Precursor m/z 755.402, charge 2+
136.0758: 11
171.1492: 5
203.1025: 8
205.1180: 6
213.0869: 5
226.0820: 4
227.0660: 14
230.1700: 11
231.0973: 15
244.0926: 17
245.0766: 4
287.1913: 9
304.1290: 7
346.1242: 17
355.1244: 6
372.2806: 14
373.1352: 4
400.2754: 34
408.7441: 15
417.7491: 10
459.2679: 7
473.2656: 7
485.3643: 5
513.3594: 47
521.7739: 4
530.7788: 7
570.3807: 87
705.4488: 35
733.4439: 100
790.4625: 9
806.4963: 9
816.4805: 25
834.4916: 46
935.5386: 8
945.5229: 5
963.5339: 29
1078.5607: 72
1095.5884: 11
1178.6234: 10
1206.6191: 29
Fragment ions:
Imm-Y 136.0758
internal TE-CO 203.1025
y2 205.1180
internal TE-H2O 213.0869
internal ED-H2O 227.0660
tag ion 230.1700
internal TE 231.0973
internal DQ 244.0926
internal ED 245.0766
b1 287.1913
internal TED 346.1242
internal EDQ-H2O 355.1244
a2 372.2806
internal EDQ 373.1352
b2 400.2754
a3 485.3643
b3 513.3594
b4 570.3807
a5 705.4488
b5 733.4439
a6 806.4963
b6-H2O 816.4805
b6 834.4916
a7 935.5386
b7-H2O 945.5229
b7 963.5339
b8 1078.5607
a9 1178.6234
b9 1206.6191
Possible peptides: {"[+229.1629]-GILGYTEDQVVS": "firm"}
Modifications: a TMT 6/10/11-plex tag on the N-terminus; Formula: C64[13C]4H109N14[15N]O23; Matched intensity: 89%; Backbone bonds with an ion: 10 of 11; Termini: one end was not made by the enzyme; Residues the ladder does not order: V11-S12

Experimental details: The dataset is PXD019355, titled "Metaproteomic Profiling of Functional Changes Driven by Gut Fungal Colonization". The sample was obtained from Mus musculus. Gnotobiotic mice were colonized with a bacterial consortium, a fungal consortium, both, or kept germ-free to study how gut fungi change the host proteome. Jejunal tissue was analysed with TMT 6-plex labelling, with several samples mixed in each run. Experimental condition: material: jejunal tissue. Protease: trypsin. Instrument used: Orbitrap Fusion Lumos. Fragmentation used: HCD.